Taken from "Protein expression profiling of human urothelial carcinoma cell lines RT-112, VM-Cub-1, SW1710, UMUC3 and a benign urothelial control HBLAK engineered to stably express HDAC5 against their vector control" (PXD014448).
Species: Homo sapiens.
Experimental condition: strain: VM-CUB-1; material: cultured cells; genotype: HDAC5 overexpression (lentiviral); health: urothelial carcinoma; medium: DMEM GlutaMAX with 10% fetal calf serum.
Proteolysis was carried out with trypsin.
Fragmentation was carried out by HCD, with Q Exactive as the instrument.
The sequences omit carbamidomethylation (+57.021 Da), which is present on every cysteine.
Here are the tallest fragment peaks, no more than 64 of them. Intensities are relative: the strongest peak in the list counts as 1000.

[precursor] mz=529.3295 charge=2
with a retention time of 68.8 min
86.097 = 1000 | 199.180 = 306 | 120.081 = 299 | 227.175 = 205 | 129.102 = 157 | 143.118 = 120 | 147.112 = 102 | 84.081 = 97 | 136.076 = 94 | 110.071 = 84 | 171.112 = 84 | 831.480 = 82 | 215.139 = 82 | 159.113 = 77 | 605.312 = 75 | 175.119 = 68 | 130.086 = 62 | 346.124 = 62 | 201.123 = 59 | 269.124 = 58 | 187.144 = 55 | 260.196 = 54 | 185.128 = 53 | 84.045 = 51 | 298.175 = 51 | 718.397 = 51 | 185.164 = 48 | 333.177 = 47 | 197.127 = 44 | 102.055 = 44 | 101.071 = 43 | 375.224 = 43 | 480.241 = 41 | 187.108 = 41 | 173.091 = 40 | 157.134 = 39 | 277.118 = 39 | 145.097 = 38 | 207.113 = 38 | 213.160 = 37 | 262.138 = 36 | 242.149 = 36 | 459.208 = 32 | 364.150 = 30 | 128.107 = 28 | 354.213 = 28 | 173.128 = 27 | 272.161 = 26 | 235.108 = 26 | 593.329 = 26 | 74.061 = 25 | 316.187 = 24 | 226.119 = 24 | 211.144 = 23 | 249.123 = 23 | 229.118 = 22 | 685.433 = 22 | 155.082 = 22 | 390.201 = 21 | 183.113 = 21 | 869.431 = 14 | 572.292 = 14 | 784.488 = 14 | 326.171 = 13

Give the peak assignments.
[(147.112, "y1"), (260.196, "y2"), (375.224, "y3"), (605.312, "y5"), (718.397, "y6"), (831.480, "y7"), (227.175, "b2"), (129.102, "y1-H2O"), (130.086, "y1-NH3"), (199.180, "a2"), (187.144, "internal IT-CO"), (197.127, "internal IT-H2O"), (201.123, "internal DL-CO"), (215.139, "internal IT"), (229.118, "internal DL"), (346.124, "internal TED"), (459.208, "internal ITED"), (74.061, "imm. T"), (84.045, "imm. E-H2O"), (84.081, "imm. K-NH3"), (86.097, "imm. L/I"), (102.055, "imm. E")]

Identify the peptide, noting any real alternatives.
ILLITEDLK
Assignment confidence: near certain, 99%